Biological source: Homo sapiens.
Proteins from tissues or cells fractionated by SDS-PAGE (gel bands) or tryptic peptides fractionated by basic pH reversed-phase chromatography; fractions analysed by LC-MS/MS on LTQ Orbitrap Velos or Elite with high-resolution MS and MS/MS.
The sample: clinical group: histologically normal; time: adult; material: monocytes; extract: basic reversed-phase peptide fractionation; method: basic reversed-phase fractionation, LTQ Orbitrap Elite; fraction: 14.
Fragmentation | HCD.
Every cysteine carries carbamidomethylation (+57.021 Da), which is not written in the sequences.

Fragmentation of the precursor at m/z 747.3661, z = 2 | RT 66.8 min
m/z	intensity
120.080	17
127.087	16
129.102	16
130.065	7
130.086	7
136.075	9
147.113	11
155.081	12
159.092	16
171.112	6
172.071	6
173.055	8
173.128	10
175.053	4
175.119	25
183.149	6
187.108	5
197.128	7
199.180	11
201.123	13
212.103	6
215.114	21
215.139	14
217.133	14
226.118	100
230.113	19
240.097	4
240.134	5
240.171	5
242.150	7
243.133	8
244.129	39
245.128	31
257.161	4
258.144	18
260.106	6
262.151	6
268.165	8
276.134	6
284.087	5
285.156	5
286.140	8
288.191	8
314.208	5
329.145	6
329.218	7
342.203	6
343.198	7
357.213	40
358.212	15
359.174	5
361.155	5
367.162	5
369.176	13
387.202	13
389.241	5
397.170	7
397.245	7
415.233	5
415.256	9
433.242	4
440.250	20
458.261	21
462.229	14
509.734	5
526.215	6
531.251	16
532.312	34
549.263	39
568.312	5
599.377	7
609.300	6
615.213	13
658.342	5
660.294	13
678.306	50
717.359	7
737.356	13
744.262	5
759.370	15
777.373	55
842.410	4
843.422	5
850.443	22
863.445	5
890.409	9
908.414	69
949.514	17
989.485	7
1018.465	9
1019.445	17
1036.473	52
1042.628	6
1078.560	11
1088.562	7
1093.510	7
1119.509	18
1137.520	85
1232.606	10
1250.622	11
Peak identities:
mz,ion
226.118,b2-H2O
1137.520,y10
908.414,y8
777.373,y7
1036.473,y9
678.306,y6
357.213,b3
244.129,b2
549.263,y5
175.119,y1
458.261,b4
440.250,b4-H2O
230.113,internal-TQ
1119.509,y10-H2O
1019.445,y9-NH3
531.251,y5-H2O
759.370,y7-H2O
215.139,internal-LT
462.229,y4
660.294,y6-H2O
387.202,y3-H2O
890.409,y8-H2O
1018.465,y9-H2O
329.218,a3
717.359,b6
343.198,internal-LTQ
197.128,internal-LT-H2O
260.106,internal-QM
212.103,internal-TQ-H2O
568.312,b5-H2O
361.155,internal-TQM
359.174,internal-QMV
509.734,y9-H2O++
Proposed peptide: (+43.01)-SLLTQMVESGTER (prob. 99%)
Theoretical neutral mass: 1492.7192 Da
Error: -1.0 ppm
Share of listed intensity explained: 56%
Bonds covered: 9 of 12
Protein match: Engulfment and cell motility protein 1 (ELMO1, Q92556)
Species: Homo sapiens
Order taken from the database: S1-L2, G10-E12